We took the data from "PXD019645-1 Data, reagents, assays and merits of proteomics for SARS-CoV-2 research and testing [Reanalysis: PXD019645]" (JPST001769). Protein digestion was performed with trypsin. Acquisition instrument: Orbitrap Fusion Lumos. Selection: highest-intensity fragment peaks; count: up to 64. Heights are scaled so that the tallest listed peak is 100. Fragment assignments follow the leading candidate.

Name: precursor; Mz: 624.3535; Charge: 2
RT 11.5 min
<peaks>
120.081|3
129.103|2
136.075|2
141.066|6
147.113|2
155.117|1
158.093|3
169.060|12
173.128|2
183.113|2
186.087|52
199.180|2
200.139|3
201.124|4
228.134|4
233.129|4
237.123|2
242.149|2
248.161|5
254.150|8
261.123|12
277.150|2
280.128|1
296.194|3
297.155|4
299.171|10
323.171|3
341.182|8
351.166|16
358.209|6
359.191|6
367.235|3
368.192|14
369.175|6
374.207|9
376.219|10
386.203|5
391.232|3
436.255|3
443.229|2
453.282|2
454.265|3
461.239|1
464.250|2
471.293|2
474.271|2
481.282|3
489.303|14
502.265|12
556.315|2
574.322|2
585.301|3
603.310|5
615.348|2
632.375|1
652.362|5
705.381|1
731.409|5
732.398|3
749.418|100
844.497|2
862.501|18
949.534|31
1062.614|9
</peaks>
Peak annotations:
  147.11 y1
  248.16 y2
  376.22 y3
  489.30 y4
  652.36 y5
  749.42 y6
  862.50 y7
  949.53 y8
  1062.61 y9
  186.09 b2
  299.17 b3
  386.20 b4
  129.10 y1-H2O
  358.21 y3-H2O
  359.19 y3-NH3
  471.29 y4-H2O
  731.41 y6-H2O
  732.40 y6-NH3
  844.50 y7-H2O
  169.06 b2-NH3
  368.19 b4-H2O
  369.18 b4-NH3
  158.09 a2
  615.35 p-H2O++
  173.13 internal LS-CO
  183.11 internal LS-H2O
  200.14 internal NL-CO
  201.12 internal LS
  228.13 internal NL
  233.13 internal PY-CO
  242.15 internal LQ
  261.12 internal PY
  374.21 internal LPY
  461.24 internal SLPY
  502.27 internal PYLQ
  603.31 internal PYLQT
  136.08 Imm-Y
Rank 1: ANLSLPYLQTK
Probability: 0.99
Mods: none
Chemical formula: C57H94N14O17
Matched intensity: 81%
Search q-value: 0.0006
Order taken from the database: A1-N2